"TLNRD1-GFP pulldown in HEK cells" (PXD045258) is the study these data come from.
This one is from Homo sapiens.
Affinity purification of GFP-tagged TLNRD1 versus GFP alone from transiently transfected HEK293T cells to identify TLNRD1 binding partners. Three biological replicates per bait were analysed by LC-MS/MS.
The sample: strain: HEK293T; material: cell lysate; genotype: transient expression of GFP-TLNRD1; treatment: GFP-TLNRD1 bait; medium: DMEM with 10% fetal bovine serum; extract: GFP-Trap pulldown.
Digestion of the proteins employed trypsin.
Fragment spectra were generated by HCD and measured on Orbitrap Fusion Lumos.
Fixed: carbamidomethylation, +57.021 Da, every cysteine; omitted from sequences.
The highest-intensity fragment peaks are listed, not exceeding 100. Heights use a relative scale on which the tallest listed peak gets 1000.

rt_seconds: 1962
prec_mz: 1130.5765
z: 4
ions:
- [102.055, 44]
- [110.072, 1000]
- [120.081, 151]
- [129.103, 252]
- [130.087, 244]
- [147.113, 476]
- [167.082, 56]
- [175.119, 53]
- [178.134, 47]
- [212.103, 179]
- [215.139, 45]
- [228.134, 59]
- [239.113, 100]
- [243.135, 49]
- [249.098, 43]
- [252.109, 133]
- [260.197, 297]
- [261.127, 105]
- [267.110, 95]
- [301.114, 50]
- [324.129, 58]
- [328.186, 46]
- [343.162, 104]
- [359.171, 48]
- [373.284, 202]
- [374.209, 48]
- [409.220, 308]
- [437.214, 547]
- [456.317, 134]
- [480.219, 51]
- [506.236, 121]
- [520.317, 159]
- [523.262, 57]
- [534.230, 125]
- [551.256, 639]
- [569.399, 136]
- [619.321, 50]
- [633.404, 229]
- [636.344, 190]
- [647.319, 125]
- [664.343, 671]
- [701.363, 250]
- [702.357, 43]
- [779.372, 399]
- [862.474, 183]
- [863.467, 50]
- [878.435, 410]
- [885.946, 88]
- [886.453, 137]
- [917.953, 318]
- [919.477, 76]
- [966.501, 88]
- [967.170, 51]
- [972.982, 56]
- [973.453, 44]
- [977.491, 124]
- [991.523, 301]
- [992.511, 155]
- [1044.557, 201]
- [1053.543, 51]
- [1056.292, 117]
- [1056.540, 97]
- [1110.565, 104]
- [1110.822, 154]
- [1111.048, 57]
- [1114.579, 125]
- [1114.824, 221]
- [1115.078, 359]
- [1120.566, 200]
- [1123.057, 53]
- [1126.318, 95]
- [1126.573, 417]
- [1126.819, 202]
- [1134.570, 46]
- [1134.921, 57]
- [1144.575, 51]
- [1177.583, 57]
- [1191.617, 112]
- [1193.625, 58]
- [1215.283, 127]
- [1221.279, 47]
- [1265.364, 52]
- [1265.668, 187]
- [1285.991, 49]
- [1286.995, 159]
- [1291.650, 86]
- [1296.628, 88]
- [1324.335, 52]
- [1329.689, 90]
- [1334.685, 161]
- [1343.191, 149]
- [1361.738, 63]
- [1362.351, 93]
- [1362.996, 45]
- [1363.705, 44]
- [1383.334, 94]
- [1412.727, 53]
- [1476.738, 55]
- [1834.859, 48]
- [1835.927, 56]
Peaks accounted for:
147.113: y1
260.197: y2
373.284: y3
520.317: y4
633.404: y5
862.474: y7
977.491: y8
1191.617: y10
1476.738: y13
917.953: y16^2+
1285.991: y34^3+
437.214: b4
551.256: b5
664.343: b6
779.372: b7
878.435: b8
991.523: b9
1120.566: b10
1177.583: b11
1291.650: b12
1343.191: b24^2+
129.103: y1-H2O
130.087: y1-NH3
456.317: y4-CH4SO
569.399: y5-CH4SO
534.230: b5-NH3
647.319: b6-NH3
1265.668: b23-H2O^2+
1334.685: b24-NH3^2+
409.220: a4
523.262: a5
636.344: a6
1114.579: prec-CH4SO^4+
1126.318: prec-NH3^4+
212.103: internal PN
215.139: internal IT
228.134: internal NI
239.113: internal TH
243.135: internal LE
249.098: internal EH-H2O
252.109: internal HN
261.127: internal IM[Oxidation]
267.110: internal EH
301.114: internal EGN
324.129: internal GEH
328.186: internal IDV
343.162: internal NID
359.171: internal PNF
374.209: internal IM[Oxidation]L
480.219: internal HNID
102.055: immonium E
110.072: immonium H
120.081: immonium F
1114.824: prec-CH4SO^4+ isotope
1115.078: prec-CH4SO^4+ 2nd isotope
1126.573: prec-NH3^4+ isotope
1126.819: prec-NH3^4+ 2nd isotope
Peptide matches:
1) LGEHNIDVLEGNEQFINAAK[Dimethyl]IITHPNFNGNTLDNDIM[Oxidation]LIK (75%)
Measured neutral mass: 4518.277 Da